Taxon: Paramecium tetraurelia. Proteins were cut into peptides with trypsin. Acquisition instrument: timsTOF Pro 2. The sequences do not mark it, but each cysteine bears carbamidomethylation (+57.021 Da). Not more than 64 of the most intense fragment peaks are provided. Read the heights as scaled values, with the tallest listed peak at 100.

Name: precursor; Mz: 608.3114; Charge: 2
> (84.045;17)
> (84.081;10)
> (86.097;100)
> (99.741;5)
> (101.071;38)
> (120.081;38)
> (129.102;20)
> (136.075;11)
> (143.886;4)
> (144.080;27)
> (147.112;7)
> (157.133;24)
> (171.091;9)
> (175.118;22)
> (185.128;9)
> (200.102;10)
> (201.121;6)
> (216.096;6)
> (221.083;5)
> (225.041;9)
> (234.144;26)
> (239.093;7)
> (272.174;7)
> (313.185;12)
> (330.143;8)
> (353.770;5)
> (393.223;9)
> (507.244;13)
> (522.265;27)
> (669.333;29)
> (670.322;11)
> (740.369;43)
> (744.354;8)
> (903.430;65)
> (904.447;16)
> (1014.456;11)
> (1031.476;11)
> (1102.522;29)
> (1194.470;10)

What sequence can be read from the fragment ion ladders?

For the precursor at m/z 608.3114 in charge state 2+, the neutral mass is 1214.608 Da.

From a start of water plus a proton (19.018), the y ions read from the C-terminal end:
y1 175.118: +156.100 = R
y3 393.223: +218.105 = a gap that could be A + F
y4 522.265: +129.042 = E
y5 669.333: +147.068 = F
y6 740.369: +71.036 = A
y7 903.430: +163.061 = Y
y9 1102.522: +199.092 = a gap that could be A + Q
The whole peptide (MH+) lies 113.09 above the last y ion, matching L/I

b series, reading in from the N-terminus, initial value a proton (1.007):
b2 185.128: +184.121 = a gap that could be A + L/I
b3 313.185: +128.057 = Q

From b 185.128, y 1102.522 and the neutral mass: 71.03 = A

These steps get as far as LAQYAFE[218.105]R, leaving the gaps open. Mass does not tell L from I, so L stands for either.

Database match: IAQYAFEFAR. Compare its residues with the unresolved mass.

218.105 = FA (calculated 218.106)
The whole peptide comes to 1214.608 Da, against 1214.608 measured.

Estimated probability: 0.99
Fragment ions: 84.05: immonium E-18 | 86.10: immonium L/I | 101.07: immonium Q | 120.08: immonium F | 136.08: immonium Y | 157.13: a2 | 175.12: y1 | 185.13: b2 | 200.10: internal AQ | 313.19: b3 | 393.22: y3 | 507.24: y8-18^2+ | 522.27: y4 | 669.33: y5 | 740.37: y6 | 903.43: y7 | 1014.46: y8-17 | 1102.52: y9